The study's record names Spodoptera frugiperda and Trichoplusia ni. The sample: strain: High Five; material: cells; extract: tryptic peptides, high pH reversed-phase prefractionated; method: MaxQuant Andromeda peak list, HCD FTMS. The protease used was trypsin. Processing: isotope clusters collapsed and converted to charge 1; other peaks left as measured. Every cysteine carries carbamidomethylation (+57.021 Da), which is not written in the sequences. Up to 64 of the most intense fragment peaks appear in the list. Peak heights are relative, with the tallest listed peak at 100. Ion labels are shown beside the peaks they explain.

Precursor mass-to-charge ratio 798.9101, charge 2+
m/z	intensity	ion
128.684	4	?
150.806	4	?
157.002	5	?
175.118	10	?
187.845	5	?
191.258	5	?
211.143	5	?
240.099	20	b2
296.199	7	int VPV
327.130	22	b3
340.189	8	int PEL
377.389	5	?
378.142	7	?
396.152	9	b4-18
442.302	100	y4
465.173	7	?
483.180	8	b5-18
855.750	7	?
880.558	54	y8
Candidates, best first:
1. [Gln->pyro-Glu]-QQSSSSEPELVPVVK, probability 0.90
Stretches of unproven order: Q1-Q2, S4-E7, P8-V11, P12-K15